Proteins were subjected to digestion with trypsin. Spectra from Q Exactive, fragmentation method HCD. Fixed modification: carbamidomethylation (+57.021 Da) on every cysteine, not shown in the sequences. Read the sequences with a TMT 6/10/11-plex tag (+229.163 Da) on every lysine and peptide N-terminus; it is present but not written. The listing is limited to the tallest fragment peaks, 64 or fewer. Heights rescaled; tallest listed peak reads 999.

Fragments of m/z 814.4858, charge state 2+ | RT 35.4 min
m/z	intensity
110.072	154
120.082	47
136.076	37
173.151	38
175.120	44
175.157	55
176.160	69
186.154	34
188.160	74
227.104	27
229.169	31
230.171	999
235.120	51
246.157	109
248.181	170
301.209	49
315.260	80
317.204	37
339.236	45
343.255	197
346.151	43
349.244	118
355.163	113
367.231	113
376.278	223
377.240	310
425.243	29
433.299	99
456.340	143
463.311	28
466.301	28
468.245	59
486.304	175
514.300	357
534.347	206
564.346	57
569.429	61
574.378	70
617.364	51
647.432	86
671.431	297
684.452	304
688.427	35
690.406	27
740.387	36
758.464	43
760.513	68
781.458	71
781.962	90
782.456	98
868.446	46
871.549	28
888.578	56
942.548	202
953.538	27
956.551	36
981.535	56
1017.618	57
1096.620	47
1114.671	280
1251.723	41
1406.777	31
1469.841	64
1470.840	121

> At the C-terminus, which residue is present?
K, lysine.

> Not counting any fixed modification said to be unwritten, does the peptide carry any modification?
No reportable modification.

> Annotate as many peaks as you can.
- y(1), 376.28
- y(2), 433.30
- y(3), 534.35
- y(4), 647.43
- y(5), 760.51
- y(6), 888.58
- y(7), 1017.62
- y(8), 1114.67
- y(9), 1251.72
- b(1), 377.24
- b(2), 514.30
- b(4), 740.39
- b(5), 868.45
- b(6), 981.54
- y(6)-NH3, 871.55
- y(9)-H2O²⁺, 617.36
- a(1), 349.24
- a(2), 486.30
- a(6), 953.54
- PEQ internal, 355.16
- PEQL internal, 468.25
- H immonium, 110.07
- F immonium, 120.08
- cleaved tag, 230.17

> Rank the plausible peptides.
1) FHPEQLITGK: almost certain, 99%

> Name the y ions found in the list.
y1, y2, y3, y4, y5, y6, y7, y8 and y9.

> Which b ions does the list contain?
b1, b2, b4, b5 and b6.

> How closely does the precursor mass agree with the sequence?
Calc. m/z 814.4822, error +4.4 ppm.

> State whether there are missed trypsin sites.
No site was missed.